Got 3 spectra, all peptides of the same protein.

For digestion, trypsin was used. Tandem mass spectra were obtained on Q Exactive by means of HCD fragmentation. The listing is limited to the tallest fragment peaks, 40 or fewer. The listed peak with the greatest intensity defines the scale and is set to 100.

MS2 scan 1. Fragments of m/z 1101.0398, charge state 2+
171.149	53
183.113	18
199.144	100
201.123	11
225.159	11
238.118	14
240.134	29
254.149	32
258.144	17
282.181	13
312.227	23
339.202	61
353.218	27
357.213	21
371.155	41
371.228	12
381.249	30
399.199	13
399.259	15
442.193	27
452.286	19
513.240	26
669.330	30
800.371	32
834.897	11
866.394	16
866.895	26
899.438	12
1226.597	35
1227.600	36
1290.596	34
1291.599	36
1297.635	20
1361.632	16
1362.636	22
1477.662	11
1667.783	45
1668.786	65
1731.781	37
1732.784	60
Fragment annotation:
- 171.149: a2
- 199.144: b2
- 312.227: b3
- 371.155: internal-PSAD
- 371.228: internal-VISA
- 381.249: b4-H2O
- 399.199: y3
- 399.259: b4
- 442.193: internal-PSADA
- 452.286: b5-H2O
- 513.240: y4
- 669.330: y6
- 800.371: y7
- 866.394: y16++
- 866.895: y16++ isotope
- 899.438: y8
- 1226.597: y11-CH4SO
- 1227.600: y11-CH4SO isotope
- 1290.596: y11
- 1291.599: y11 isotope
- 1297.635: y12-CH4SO
- 1361.632: y12
- 1362.636: y12 isotope
- 1667.783: y16-CH4SO
- 1668.786: y16-CH4SO isotope
- 1731.781: y16
- 1732.784: y16 isotope
Interpretation: VVISAPSADAPM[Oxidation]FVMGVNHDK
Certainty: confident, 99%

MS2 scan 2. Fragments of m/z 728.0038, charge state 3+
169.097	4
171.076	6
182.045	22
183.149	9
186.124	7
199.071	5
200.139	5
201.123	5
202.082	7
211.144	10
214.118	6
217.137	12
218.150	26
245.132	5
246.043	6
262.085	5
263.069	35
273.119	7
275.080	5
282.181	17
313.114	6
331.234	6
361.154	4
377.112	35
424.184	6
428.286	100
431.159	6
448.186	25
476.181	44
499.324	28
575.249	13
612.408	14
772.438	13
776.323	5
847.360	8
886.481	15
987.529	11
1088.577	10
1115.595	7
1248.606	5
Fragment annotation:
- 169.097: internal-AP
- 183.149: internal-PL-CO
- 186.124: internal-NV-CO
- 199.071: b2-CH4SO
- 200.139: y2-H2O
- 201.123: y2-NH3
- 202.082: internal-SN
- 211.144: internal-PL
- 214.118: internal-NV
- 218.150: y2
- 262.085: internal-M[Oxidation]N
- 263.069: b2
- 273.119: internal-SNA
- 275.080: internal-NC[Carbamidomethyl]
- 282.181: internal-LAP
- 313.114: b3-CH4SO
- 331.234: y3
- 361.154: internal-M[Oxidation]NV
- 377.112: b3
- 428.286: y4
- 448.186: a4
- 476.181: b4
- 499.324: y5
- 575.249: b5
- 612.408: y6
- 772.438: y7
- 776.323: b7
- 847.360: b8
- 886.481: y8
- 987.529: y9
- 1088.577: y10
- 1248.606: y11
Interpretation: DM[Oxidation]NVVSNASC[Carbamidomethyl]TTNC[Carbamidomethyl]LAPLAK
Certainty: confident, 99%

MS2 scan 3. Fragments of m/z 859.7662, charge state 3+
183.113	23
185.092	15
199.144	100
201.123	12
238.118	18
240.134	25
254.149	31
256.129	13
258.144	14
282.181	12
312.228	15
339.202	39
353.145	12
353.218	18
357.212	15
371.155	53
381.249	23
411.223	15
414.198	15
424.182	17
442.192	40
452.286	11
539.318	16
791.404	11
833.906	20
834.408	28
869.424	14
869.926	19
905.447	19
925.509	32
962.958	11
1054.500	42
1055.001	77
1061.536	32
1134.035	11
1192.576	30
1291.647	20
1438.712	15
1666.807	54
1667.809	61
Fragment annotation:
- 183.113: internal-IS-H2O
- 185.092: internal-PS
- 199.144: b2
- 201.123: internal-IS
- 238.118: internal-SAP-H2O
- 256.129: internal-SAP
- 312.228: b3
- 371.155: internal-PSAD
- 381.249: b4-H2O
- 411.223: y3
- 442.192: internal-PSADA
- 452.286: b5-H2O
- 539.318: y4
- 791.404: y6
- 833.906: y14++
- 834.408: y14++ isotope
- 869.424: y15++
- 869.926: y15++ isotope
- 905.447: y7
- 1054.500: y19++
- 1055.001: y19++ isotope
- 1061.536: y9
- 1192.576: y10
- 1291.647: y11
- 1438.712: y12
- 1666.807: y14
- 1667.809: y14 isotope
Interpretation: VVISAPSADAPMFVMGVNHDKYTK
Certainty: confident, 99%

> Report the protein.
Glyceraldehyde-3-phosphate dehydrogenase (Cthe_0137, A3DBP9, Acetivibrio thermocellus).

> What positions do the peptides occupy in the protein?
VVISAPSADAPMFVMGVNHDK (118-138), VVISAPSADAPMFVMGVNHDKYTK (118-141), DMNVVSNASCTTNCLAPLAK (142-161).

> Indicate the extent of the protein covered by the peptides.
Coverage = 44/336 residues = 13%.